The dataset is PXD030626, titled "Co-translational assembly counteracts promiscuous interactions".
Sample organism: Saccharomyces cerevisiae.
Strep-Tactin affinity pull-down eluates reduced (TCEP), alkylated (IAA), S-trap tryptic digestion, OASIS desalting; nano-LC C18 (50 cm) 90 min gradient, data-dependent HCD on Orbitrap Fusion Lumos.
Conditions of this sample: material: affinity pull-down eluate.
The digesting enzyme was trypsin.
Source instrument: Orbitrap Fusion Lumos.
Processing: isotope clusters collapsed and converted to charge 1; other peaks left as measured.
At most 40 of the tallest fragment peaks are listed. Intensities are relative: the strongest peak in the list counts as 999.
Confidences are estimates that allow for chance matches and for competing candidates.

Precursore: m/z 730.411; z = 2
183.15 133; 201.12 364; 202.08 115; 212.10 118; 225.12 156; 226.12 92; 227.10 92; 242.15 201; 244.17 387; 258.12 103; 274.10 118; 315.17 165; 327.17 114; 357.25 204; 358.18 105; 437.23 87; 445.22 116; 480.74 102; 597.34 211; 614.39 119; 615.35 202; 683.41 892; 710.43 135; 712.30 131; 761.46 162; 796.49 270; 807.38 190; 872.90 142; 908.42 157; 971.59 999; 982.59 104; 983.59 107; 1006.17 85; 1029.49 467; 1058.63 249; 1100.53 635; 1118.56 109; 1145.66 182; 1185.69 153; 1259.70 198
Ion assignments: 244.17 is y2 | 357.25 is y3 | 614.39 is y6 | 761.46 is y7 | 971.59 is y9 | 1058.63 is y10 | 1145.66 is y11 | 1259.70 is y12 | 201.12 is b2 | 315.17 is b3 | 615.35 is int. PLFGLS
Leading candidate: SLNSSPLFGLSIPK, 99%
Modified residues: none
Chemical formula: C67H110N16O20
Calculated mass: 1458.8082 Da
Share of listed intensity explained: 37%
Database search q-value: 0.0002
Source protein: DNA polymerase alpha subunit B (POL12, P38121)
Species: Saccharomyces cerevisiae
Order not shown by the fragments: S1-L2, P6-L7, G9-S11, P13-K14